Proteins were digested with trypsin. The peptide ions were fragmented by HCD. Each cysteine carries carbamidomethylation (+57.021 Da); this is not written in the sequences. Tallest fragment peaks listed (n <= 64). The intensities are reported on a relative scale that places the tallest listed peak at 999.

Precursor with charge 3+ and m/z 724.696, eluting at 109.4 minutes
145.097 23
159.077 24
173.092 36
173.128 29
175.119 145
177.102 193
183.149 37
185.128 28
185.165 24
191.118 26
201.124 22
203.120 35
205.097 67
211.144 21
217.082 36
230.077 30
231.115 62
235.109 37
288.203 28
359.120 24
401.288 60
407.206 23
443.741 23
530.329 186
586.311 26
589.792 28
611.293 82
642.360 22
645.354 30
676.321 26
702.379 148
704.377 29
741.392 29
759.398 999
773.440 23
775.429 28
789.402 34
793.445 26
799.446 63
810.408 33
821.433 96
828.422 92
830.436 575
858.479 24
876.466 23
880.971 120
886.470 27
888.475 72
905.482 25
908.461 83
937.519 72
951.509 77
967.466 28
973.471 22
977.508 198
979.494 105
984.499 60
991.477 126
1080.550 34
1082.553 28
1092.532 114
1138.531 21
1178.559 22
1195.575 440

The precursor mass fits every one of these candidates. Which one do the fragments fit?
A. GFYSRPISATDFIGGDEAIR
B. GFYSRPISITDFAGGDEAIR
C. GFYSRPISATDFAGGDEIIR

C fits best. For the b and y ions, the match counts are 14 for A, 8 for B and 19 for C.

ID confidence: almost certain
Peak labels:
| m/z | ion |
|---|---|
| 145.10 | AT-CO internal |
| 159.08 | SA internal |
| 173.09 | AT internal |
| 173.13 | IS-CO internal |
| 175.12 | y1 |
| 177.10 | a2 |
| 183.15 | PI-CO internal |
| 201.12 | IS internal |
| 205.10 | b2 |
| 211.14 | PI internal |
| 217.08 | TD internal |
| 230.08 | GGD internal |
| 288.20 | y2 |
| 359.12 | GGDE internal |
| 401.29 | y3 |
| 407.21 | y8-NH3++ |
| 530.33 | y4 |
| 611.29 | b5 |
| 645.35 | y5 |
| 676.32 | y13++ |
| 702.38 | y6 |
| 741.39 | y7-H2O |
| 759.40 | y7 |
| 821.43 | b7 |
| 830.44 | y8 |
| 908.46 | b8 |
| 951.51 | a9 |
| 977.51 | y9 |
| 979.49 | b9 |
| 984.50 | y18++ |
| 1080.55 | b10 |
| 1092.53 | y10 |
| 1178.56 | b11-NH3 |
| 1195.58 | b11 |